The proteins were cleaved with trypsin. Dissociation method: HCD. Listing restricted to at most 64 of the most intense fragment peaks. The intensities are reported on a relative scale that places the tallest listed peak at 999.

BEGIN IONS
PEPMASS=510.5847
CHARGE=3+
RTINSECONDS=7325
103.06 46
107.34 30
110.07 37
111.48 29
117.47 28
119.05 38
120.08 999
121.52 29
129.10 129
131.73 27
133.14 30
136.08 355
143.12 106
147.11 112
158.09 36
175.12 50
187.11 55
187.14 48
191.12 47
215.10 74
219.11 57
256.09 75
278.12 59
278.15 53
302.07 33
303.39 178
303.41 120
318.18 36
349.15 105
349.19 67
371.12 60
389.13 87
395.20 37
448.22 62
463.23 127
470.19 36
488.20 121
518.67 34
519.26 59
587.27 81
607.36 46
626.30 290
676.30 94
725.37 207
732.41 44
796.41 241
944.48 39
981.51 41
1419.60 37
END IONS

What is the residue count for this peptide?
It has 14 residues.

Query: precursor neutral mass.
The neutral mass is 1528.732 Da, from (m/z − 1.00728) × 3.

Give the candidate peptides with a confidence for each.
- VDGTDVFAVYNAMK [99%]

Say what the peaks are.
{"120.08": "imm(F)", "136.08": "imm(Y)", "626.30": "y5", "796.41": "y7", "725.37": "y6", "129.10": "y1-H2O", "463.23": "y4", "488.20": "b5", "147.11": "y1", "349.15": "internal-YNA", "389.13": "internal-DGTD", "587.27": "b6", "215.10": "b2", "349.19": "y3", "448.22": "internal-AVYN", "278.12": "internal-YN", "219.11": "internal-FA", "187.11": "a2", "278.15": "y2", "191.12": "internal-FA-CO", "318.18": "internal-VFA", "470.19": "b5-H2O"}

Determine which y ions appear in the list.
y1, y2, y3, y4, y5, y6 and y7.

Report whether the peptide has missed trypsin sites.
No missed cleavages.

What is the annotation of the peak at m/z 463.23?
The ion observed at m/z 463.23 is y4. It represents the last 4 residues (NAMK), charge 1+.